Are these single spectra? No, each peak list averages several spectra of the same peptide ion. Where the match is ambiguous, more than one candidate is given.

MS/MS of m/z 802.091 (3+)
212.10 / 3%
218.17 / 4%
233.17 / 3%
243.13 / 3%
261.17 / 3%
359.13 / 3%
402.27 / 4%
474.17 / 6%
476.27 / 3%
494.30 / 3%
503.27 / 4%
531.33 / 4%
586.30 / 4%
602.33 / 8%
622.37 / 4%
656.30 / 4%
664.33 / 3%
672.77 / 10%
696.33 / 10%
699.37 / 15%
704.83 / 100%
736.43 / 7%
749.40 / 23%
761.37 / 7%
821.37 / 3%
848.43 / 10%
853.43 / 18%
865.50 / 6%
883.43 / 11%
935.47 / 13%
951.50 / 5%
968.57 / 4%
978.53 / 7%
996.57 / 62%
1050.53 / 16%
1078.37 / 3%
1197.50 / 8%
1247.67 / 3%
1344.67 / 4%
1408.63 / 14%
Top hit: IFNKPVPSLPNM[+15.9949]DSVFAEAIAK, probability 0.99
Mods: oxidation on M12
Molecular formula: C110H174N26O32S
Matched intensity: 86%
Bond coverage: 15 of 21
Protein match: Peroxisomal bifunctional enzyme (Ehhadh, P07896)
Location: 197-218
Taxon: Rattus norvegicus
Stretches of unproven order: I1-F2, N3-K4, P5-V6, P7-S8, A19-I20, A21-K22
Explained peaks: 704.83 y13(2+) | 996.57 b9 | 749.40 y7 | 853.43 y16(2+) | 1050.53 y10 | 699.37 b6 | 1408.63 y13 | 935.47 y9 | 883.43 b8 | 696.33 y13-NH3(2+) or y13-H2O(2+) | 848.43 y8 | 602.33 y6 | 1197.50 y11 | 978.53 b9-H2O | 761.37 y14(2+) | 865.50 b8-H2O | 951.50 y18(2+) | 402.27 y4 | 968.57 a9 | 218.17 y2 | 531.33 y5 | 503.27 b4 | 656.30 y12(2+) | 261.17 b2 | 243.13 b2-H2O | 233.17 a2

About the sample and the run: The origin of the sample is Rattus norvegicus. The fragments were produced by CID. Expect fragment mass errors of up to 0.5 m/z.